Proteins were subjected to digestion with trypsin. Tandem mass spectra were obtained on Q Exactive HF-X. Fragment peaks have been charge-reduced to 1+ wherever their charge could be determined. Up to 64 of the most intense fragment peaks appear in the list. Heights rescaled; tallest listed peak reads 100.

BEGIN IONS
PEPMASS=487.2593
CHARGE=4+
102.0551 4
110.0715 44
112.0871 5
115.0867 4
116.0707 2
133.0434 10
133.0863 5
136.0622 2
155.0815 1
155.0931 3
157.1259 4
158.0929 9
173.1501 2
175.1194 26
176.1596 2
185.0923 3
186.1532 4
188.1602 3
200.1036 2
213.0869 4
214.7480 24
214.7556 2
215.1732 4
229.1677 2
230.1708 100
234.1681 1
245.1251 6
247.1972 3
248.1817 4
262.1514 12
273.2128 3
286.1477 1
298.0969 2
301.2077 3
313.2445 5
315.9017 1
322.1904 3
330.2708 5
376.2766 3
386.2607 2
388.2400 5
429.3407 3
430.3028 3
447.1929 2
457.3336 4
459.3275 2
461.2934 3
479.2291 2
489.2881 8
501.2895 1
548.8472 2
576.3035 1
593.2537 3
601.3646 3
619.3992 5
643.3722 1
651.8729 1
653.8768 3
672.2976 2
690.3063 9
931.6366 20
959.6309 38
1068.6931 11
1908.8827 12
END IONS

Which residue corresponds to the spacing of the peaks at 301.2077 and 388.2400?
It works out to 87.0323, which fits serine (S) (residue mass 87.0320).

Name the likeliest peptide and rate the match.
(+229.16)-ASTIK(+229.16)HC(+57.02)PDSESR, probability 99%

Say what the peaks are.
whole tag 230.1708
immonium H 110.0715
b5 959.6309
y1 175.1194
a5 931.6366
y2 262.1514
immonium C(cam) 133.0434
y6 690.3063
y1-NH3 158.0929
b3 489.2881
y2-NH3 245.1251
immonium R-NH3 112.0871
b2 388.2400
immonium E 102.0551
b1 301.2077
a3 461.2934
y5 593.2537
a1 273.2128
b6^2 548.8472
y6-H2O 672.2976

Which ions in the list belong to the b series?
b1, b2, b3, b5 and b6.

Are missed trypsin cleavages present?
1, after K5.